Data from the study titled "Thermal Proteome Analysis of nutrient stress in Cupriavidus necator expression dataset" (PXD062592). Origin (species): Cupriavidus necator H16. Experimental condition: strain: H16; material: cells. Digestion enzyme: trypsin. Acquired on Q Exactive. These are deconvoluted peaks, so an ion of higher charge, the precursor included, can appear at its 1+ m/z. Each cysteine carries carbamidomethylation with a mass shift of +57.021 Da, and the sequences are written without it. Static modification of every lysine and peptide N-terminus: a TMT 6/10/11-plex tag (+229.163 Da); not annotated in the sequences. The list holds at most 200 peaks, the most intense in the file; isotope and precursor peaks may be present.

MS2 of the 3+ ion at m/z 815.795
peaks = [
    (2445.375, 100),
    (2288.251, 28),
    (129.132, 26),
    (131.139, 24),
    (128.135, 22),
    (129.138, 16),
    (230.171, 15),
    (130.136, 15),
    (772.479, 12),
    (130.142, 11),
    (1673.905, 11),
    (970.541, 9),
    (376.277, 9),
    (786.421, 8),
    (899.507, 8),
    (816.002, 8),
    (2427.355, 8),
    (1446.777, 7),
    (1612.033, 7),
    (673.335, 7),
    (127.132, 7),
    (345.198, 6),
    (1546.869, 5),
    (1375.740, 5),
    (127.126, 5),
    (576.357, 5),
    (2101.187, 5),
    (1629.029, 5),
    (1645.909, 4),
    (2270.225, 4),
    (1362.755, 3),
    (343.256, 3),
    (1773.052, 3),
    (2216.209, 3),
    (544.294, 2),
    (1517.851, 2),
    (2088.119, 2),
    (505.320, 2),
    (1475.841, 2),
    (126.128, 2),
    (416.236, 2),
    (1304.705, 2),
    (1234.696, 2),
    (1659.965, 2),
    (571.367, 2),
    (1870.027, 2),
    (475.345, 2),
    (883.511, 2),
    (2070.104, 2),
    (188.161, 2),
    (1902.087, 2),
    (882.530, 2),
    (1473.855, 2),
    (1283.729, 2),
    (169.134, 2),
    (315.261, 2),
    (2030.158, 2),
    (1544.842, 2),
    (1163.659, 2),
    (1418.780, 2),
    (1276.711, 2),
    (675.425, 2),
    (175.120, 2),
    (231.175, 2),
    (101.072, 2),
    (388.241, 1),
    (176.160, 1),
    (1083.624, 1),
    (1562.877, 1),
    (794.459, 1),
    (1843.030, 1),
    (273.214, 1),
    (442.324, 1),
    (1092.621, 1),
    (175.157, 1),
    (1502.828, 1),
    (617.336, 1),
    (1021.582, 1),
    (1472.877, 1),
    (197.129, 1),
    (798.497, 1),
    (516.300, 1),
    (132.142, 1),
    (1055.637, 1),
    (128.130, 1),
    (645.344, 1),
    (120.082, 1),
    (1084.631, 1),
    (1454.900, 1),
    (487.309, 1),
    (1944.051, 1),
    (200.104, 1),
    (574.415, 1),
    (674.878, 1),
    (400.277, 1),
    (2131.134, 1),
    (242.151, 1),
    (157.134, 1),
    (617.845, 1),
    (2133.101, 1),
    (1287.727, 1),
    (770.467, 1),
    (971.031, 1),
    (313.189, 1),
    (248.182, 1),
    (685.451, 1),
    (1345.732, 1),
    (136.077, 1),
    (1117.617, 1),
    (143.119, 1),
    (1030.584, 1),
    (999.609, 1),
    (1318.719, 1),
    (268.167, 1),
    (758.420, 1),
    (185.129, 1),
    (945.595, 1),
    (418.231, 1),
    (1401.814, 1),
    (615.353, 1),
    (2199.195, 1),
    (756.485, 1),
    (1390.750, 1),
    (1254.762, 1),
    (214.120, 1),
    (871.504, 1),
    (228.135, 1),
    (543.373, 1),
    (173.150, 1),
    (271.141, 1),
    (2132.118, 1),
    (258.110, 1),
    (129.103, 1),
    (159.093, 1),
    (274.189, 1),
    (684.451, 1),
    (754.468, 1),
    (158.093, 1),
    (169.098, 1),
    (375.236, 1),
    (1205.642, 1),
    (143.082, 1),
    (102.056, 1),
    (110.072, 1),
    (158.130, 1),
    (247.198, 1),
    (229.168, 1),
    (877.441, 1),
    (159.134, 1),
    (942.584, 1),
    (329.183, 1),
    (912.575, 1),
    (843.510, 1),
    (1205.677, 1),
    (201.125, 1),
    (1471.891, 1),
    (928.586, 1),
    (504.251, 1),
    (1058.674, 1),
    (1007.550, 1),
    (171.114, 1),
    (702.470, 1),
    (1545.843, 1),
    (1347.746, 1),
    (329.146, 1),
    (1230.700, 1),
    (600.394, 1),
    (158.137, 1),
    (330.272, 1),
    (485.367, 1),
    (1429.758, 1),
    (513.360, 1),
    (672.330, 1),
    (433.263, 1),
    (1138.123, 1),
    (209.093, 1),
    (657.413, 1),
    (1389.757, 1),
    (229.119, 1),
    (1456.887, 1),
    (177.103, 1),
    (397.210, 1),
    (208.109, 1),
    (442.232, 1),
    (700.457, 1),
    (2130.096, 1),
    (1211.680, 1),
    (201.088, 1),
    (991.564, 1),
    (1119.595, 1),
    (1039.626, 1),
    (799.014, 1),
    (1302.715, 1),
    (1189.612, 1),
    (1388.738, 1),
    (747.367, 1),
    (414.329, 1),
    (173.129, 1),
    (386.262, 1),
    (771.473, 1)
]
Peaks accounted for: nothing assigned
Peptide: none found
Precursor neutral mass: 2444.363 Da